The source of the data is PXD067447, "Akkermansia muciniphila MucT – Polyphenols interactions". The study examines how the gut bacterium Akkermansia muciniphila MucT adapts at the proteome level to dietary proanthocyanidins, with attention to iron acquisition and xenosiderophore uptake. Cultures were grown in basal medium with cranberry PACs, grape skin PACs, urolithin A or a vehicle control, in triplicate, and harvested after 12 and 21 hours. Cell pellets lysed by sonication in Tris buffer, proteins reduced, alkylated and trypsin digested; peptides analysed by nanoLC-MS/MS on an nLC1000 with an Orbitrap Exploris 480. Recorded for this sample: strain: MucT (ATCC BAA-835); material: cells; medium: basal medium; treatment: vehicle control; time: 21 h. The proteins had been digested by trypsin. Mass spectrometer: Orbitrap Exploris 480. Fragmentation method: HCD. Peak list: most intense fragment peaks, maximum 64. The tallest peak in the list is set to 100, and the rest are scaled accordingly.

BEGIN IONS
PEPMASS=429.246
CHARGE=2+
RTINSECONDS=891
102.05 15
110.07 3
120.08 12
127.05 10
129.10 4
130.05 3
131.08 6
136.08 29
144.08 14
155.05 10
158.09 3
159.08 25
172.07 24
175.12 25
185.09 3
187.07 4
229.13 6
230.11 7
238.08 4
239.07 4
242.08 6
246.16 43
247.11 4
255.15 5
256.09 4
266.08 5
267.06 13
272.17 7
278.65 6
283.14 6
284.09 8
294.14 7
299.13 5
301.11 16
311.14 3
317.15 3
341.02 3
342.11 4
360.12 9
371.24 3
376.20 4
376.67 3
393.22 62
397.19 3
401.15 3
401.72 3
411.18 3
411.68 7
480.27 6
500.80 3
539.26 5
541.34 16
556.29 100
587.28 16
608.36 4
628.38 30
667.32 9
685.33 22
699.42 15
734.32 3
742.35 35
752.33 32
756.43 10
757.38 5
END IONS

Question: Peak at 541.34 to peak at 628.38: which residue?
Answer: For a gap of 87.04, the match is serine (S), with residue mass 87.03.

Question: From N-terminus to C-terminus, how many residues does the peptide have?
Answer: Its length is 9 residues.

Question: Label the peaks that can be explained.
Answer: y1 at 175.12; y2 at 272.17; y3 at 371.24; y5 at 541.34; y6 at 628.38; y7 at 699.42; y8 at 756.43; b2 at 159.08; b3 at 230.11; b4 at 317.15; y1-NH3 at 158.09; y2-NH3 at 255.15; b4-H2O at 299.13; a2 at 131.08

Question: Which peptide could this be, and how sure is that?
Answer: {"TGASLGVPR": 0.99}
Probably mixed in: NGEYFAR/2 at m/z 428.70, with b2 at 172.07; y2 at 246.16; b3 at 301.11; y3 at 393.22; y4 at 556.29; y5 at 685.33; y6 at 742.35